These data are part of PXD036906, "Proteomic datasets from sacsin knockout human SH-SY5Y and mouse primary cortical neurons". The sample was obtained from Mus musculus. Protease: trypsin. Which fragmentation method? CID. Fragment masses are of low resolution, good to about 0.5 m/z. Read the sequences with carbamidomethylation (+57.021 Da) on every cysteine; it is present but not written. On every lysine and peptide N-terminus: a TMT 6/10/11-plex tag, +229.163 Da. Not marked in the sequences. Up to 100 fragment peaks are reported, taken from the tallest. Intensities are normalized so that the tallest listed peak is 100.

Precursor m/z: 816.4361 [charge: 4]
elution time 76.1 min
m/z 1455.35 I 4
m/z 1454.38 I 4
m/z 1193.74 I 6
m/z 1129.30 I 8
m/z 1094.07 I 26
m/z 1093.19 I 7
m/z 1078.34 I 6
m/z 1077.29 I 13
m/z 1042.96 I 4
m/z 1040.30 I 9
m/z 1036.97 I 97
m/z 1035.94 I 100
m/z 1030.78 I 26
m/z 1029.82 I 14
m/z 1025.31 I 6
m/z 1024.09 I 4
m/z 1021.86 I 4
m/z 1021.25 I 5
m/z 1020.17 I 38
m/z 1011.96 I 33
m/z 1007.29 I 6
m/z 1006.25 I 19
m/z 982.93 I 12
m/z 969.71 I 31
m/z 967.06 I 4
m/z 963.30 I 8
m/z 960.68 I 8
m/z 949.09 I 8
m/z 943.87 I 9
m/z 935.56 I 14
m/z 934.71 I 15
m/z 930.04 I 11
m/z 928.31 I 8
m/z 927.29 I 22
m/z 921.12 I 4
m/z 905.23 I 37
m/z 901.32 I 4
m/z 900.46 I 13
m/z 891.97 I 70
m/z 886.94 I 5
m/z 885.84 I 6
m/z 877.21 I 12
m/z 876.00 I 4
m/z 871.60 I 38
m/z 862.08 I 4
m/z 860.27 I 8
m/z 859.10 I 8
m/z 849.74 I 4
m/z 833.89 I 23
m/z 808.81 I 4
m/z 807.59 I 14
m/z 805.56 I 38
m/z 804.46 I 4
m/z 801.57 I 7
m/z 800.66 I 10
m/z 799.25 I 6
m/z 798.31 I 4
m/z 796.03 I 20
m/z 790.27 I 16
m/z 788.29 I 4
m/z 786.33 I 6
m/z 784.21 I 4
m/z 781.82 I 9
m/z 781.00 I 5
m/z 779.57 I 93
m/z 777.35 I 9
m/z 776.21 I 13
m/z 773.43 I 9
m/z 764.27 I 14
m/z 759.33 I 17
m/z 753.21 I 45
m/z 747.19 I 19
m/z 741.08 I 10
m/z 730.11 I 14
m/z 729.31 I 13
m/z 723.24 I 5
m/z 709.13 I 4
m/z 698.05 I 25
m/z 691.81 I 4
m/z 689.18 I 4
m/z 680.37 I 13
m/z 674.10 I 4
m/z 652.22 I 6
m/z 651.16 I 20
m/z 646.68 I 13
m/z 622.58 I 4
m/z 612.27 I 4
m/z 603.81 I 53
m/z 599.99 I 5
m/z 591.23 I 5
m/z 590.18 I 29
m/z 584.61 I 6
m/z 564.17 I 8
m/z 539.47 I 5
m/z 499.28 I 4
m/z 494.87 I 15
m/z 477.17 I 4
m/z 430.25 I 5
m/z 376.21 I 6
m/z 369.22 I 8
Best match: STGDWTEAFTEGKPVRDYLSSTK
Match probability: 99%
Modified residues: only the fixed ones
Elemental formula: C137[13C]12H231N32[15N]3O46
Error: +0.8 ppm
Protein match: Reticulon-3 (Rtn3, Q9ES97)
Residues: 387-409
Precursor neutral mass: 3261.715 Da
Peaks accounted for: 779.57 is b17(3+) | 891.97 is y19(3+) | 603.81 is y12(3+) | 753.21 is y16(3+) | 1020.17 is y14(2+) | 871.60 is b19(3+) | 905.23 is y12(2+) | 969.71 is y13(2+) | 590.18 is b4 | 1094.07 is y15(2+) | 698.05 is y10(2+) | 833.89 is b18(3+) | 927.29 is y6 | 796.03 is y17(3+) | 651.16 is y4 | 1006.25 is b7 | 934.71 is b13(2+) | 764.27 is y5 | 1077.29 is b8 | 900.46 is b20(3+) | 646.68 is y13(3+) | 729.31 is y15(3+) | 680.37 is y14(3+) | 776.21 is b5 | 877.21 is b6 | 982.93 is y22(3+) | 741.08 is b16(3+) | 949.09 is y21(3+) | 859.10 is b6-18 | 928.31 is y6 iso1 | 564.17 is y3 | 376.21 is y1 | 1007.29 is b7 iso1 | 1078.34 is b8 iso1 | 652.22 is y4 iso1 | 1193.74 is y17(2+) | 1025.31 is y7-17 | 591.23 is b4 iso1 | 477.17 is y2 | 1455.35 is b11 iso1 | 1454.38 is b11